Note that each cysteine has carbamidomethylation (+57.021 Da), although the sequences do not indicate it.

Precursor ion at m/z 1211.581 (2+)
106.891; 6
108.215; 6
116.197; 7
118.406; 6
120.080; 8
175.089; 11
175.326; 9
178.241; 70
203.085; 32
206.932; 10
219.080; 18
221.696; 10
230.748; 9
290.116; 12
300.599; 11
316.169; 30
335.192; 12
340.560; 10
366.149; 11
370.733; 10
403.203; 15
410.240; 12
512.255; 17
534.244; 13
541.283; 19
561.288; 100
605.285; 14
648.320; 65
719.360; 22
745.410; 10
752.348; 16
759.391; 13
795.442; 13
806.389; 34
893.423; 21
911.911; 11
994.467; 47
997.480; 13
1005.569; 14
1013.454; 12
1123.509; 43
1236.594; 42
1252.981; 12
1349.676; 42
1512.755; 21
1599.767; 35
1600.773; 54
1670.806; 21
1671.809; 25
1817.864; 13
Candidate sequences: {"MALAM(ox)AFASYLLETSSASPESTK": 0.75, "M(ox)ALAMAFASYLLETSSASPESTK": 0.25}
The site of the modification is ambiguous.
Observed mass: 2421.147 Da
Annotation, assuming the first:
m/z 335.192: y3
m/z 561.288: y5
m/z 648.320: y6
m/z 719.360: y7
m/z 806.389: y8
m/z 893.423: y9
m/z 994.467: y10
m/z 1123.509: y11
m/z 1236.594: y12
m/z 1349.676: y13
m/z 1512.755: y14
m/z 1599.767: y15
m/z 1670.806: y16
m/z 1817.864: y17
m/z 203.085: b2
m/z 316.169: b3
m/z 534.244: b5
m/z 605.285: b6
m/z 752.348: b7
m/z 541.283: b6-CH4SO
m/z 759.391: b8-CH4SO
m/z 175.089: a2
m/z 219.080: int AM(ox)
m/z 290.116: int AM(ox)A
m/z 366.149: int M(ox)AF
m/z 403.203: int ALAM(ox)
m/z 120.080: immonium F
m/z 1600.773: y15 iso1
m/z 1671.809: y16 iso1

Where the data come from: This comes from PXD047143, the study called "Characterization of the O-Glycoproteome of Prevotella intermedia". In terms of species, the sample is from Prevotella intermedia ATCC 25611 = DSM 20706. The sample: strain: ATCC 25611. Proteins were subjected to digestion with trypsin. How were the spectra acquired? On Orbitrap Fusion Lumos, using HCD.